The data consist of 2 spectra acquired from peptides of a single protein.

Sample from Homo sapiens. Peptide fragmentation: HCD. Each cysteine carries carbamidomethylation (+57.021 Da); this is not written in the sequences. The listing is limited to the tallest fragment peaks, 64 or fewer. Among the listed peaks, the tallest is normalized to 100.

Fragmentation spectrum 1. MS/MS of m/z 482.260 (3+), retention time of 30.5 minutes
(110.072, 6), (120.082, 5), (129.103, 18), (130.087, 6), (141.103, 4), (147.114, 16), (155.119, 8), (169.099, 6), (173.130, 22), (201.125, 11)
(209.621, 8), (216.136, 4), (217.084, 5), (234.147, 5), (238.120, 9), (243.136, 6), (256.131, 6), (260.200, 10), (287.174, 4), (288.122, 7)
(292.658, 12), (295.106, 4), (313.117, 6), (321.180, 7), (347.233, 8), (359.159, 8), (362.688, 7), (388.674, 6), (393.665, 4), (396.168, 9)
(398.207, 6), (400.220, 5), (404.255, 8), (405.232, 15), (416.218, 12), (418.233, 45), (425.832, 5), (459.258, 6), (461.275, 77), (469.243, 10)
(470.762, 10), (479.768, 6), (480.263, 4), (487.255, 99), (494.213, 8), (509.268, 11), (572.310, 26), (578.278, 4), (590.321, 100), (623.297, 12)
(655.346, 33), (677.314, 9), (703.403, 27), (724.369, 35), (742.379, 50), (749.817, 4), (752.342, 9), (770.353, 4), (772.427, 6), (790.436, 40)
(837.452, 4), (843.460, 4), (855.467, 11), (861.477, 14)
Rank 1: KSEAAPASLEGGSLK [very likely]
Fragment ions:
| m/z | ion |
|---|---|
| 147.114 | y1+ +K |
| 260.200 | y2+ +L |
| 347.233 | y3+ +S |
| 404.255 | y4+ +G |
| 461.275 | y5+ +G |
| 590.321 | y6+ +E |
| 703.403 | y7+ +L |
| 790.436 | y8+ +S |
| 861.477 | y9+ +A |
| 479.768 | y10++ +P |
| 216.136 | b2+ +KS |
| 416.218 | b4+ +EA |
| 487.255 | b5+ +A |
| 292.658 | b6++ +P |
| 655.346 | b7+ +A |
| 742.379 | b8+ +S |
| 855.467 | b9+ +L |
| 129.103 | y1-H2O+ |
| 130.087 | y1-NH3+ |
| 572.310 | y6-H2O+ |
| 772.427 | y8-H2O+ |
| 843.460 | y9-H2O+ |
| 470.762 | y10-H2O++ |
| 398.207 | b4-H2O+ |
| 469.243 | b5-H2O+ |
| 724.369 | b8-H2O+ |
| 362.688 | b8-H2O++ |
| 837.452 | b9-H2O+ |
| 459.258 | a5+ |
| 141.103 | AP-CO internal |
| 169.099 | AP internal |
| 173.130 | SL-CO internal |
| 201.125 | SL internal |
| 217.084 | SE internal |
| 238.120 | PAS-H2O internal |
| 243.136 | LE internal |
| 256.131 | PAS internal |
| 288.122 | SEA internal |
| 359.159 | SEAA internal |

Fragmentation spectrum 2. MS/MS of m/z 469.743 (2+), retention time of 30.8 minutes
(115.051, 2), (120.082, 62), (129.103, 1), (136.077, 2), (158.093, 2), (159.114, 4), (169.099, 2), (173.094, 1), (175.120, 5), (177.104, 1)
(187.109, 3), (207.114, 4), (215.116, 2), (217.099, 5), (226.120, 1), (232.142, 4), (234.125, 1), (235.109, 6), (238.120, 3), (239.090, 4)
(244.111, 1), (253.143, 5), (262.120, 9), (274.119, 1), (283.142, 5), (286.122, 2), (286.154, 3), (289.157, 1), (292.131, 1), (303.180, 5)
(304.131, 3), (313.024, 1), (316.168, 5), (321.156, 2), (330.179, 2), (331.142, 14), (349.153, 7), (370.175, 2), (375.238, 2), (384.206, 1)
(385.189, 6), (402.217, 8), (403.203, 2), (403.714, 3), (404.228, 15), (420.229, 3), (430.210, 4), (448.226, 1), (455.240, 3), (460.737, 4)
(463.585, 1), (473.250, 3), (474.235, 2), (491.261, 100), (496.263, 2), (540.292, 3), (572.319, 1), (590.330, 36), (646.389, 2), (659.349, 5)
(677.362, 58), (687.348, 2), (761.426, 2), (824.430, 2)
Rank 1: GGFSVSTAGR [near certain]
Fragment ions:
| m/z | ion |
|---|---|
| 175.120 | y1+ +R |
| 232.142 | y2+ +G |
| 303.180 | y3+ +A |
| 404.228 | y4+ +T |
| 491.261 | y5+ +S |
| 590.330 | y6+ +V |
| 677.362 | y7+ +S |
| 824.430 | y8+ +F |
| 115.051 | b2+ +GG |
| 262.120 | b3+ +F |
| 349.153 | b4+ +S |
| 448.226 | b5+ +V |
| 158.093 | y1-NH3+ |
| 215.116 | y2-NH3+ |
| 286.154 | y3-NH3+ |
| 473.250 | y5-H2O+ |
| 474.235 | y5-NH3+ |
| 572.319 | y6-H2O+ |
| 659.349 | y7-H2O+ |
| 330.179 | y7-H2O++ |
| 403.714 | y8-H2O++ |
| 244.111 | b3-H2O+ |
| 331.142 | b4-H2O+ |
| 430.210 | b5-H2O+ |
| 234.125 | a3+ |
| 321.156 | a4+ |
| 420.229 | a5+ |
| 460.737 | precursor-H2O++ |
| 159.114 | SV-CO internal |
| 169.099 | SV-H2O internal |
| 173.094 | TA internal |
| 187.109 | SV internal |
| 207.114 | FS-CO internal |
| 217.099 | FS-H2O internal |
| 235.109 | FS internal |
| 274.119 | GFS-H2O internal |
| 292.131 | GFS internal |
| 120.082 | imm F |

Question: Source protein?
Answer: Protein phosphatase Slingshot homolog 1 (SSH1, Q8WYL5).

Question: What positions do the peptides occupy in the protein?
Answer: GGFSVSTAGR (157-166), KSEAAPASLEGGSLK (882-896).

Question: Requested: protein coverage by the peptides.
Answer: Covered: 25 of 1049 residues = 2%.